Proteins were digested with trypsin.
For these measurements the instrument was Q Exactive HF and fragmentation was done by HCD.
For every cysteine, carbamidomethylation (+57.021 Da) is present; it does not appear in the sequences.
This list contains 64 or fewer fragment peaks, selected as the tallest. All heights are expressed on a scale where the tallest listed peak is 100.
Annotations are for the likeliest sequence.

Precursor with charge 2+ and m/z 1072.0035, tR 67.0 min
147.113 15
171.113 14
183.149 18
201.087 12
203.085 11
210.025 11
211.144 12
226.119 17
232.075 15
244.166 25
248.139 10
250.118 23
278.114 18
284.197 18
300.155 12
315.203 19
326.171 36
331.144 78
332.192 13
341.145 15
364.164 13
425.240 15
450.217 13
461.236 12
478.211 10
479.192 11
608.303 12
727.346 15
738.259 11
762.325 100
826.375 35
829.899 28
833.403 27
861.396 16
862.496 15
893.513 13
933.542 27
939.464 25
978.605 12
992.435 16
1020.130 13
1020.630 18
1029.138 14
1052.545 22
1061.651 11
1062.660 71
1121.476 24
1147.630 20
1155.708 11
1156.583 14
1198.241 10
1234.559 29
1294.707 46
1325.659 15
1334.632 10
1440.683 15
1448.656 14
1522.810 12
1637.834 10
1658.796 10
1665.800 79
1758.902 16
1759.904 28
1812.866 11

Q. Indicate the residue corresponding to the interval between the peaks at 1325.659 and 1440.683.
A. The residue mass of aspartate (D) is 115.027, which matches the gap of 115.024.

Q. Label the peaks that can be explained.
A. {"147.113": "y(1)", "332.192": "y(3)", "461.236": "y(4)", "608.303": "y(5)", "826.375": "y(7)", "939.464": "y(8)", "1052.545": "y(9)", "1325.659": "y(11)", "1440.683": "y(12)", "1665.800": "y(14)", "833.403": "y(14)^2", "1812.866": "y(15)", "203.085": "b(2)", "331.144": "b(3)", "478.211": "b(4)", "450.217": "a(4)", "341.145": "internal PQD", "727.346": "internal PQDCLL"}

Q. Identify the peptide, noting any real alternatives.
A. MAQFPQDCLLLSMFEQGK
Conf.: very high
Other candidates: n/a

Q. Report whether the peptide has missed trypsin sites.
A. No.

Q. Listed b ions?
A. b2, b3 and b4.